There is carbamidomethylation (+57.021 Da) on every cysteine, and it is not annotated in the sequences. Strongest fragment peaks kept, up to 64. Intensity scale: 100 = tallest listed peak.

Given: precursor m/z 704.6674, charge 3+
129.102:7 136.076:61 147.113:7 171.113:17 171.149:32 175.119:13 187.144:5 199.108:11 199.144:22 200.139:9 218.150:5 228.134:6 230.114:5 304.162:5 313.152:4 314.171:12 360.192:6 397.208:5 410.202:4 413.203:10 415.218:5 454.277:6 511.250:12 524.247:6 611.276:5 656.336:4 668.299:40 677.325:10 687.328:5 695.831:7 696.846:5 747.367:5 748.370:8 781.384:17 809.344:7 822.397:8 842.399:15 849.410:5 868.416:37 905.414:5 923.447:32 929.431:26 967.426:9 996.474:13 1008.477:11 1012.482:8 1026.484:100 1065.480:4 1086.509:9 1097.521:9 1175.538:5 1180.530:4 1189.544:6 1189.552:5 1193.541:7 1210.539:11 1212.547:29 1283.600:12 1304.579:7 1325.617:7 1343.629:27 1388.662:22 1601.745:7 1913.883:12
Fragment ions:
mz,ion
129.102,y1-H2O
136.076,immonium Y
147.113,y1
171.113,a2
199.108,b2
200.139,y2-H2O
218.150,y2
313.152,int PTN
397.208,b4
410.202,int PPTN
413.203,int PSID
454.277,y4
511.250,b5
656.336,y6
677.325,b7-H2O
842.399,y8
923.447,b9
929.431,y9
1008.477,y10-H2O
1026.484,y10
1086.509,b10
1189.552,y11
1304.579,y12
1601.745,y15
1913.883,y18
Putative peptide: TPPTNPSIDYPSGESDHVAK
Probability: 99%
Modifications: none
Chemical formula: C91H138N24O34
Theoretical neutral mass: 2110.9807 Da
Precursor mass error: -0.2 ppm
Matched intensity: 47%
Bond coverage: 12 of 19
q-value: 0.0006
Protein match: Protein TOPLESS-like (LOC107824331, A0A1S4CZZ1)
Location: 286-305
Stretches of unproven order: T1-P2, P3-T4, P6-I8, G13-E14, S15-D16, H17-V18

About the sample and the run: The sample material stems from Nicotiana benthamiana. Proteins were digested with trypsin. Processing: isotope clusters collapsed and converted to charge 1; other peaks left as measured.